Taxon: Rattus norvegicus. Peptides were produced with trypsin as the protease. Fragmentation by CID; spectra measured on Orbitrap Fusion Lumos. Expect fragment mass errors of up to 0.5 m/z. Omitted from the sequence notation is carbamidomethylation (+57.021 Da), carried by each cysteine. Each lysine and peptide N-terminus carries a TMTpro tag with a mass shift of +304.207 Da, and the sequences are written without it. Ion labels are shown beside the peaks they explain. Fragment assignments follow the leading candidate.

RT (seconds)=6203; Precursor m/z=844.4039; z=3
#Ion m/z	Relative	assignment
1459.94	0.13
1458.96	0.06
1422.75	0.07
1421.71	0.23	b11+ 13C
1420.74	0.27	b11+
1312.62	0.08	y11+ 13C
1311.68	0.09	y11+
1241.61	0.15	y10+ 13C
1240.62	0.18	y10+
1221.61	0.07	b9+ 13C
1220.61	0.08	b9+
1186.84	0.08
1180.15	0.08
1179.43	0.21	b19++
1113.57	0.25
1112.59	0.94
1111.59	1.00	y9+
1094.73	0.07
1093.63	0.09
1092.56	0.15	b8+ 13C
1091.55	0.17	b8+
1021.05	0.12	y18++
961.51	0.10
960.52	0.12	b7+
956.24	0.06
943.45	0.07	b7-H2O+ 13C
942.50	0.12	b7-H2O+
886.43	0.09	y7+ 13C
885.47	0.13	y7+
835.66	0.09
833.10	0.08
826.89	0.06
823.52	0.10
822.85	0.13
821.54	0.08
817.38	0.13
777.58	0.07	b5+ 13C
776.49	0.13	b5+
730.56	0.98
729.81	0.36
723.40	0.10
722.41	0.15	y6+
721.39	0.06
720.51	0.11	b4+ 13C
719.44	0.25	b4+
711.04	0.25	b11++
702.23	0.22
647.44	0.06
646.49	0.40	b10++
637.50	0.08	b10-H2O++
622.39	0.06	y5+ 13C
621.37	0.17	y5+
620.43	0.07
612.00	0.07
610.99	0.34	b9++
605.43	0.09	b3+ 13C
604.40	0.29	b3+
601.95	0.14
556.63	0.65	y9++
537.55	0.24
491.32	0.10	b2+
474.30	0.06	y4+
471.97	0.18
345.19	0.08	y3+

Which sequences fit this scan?
DALDGPSMEAEPEYTFEGLR
ID confidence: 99%

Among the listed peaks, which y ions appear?
y3, y4, y5, y6, y7, y9, y10, y11 and y18.

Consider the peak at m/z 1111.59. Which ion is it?
You are looking at y9+ at m/z 1111.59, which corresponds to the last 9 residues (PEYTFEGLR), charge 1+.

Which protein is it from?
Plectin (Plec, P30427), residues 2771 to 2790 (not unique: other genes encoding it, 1).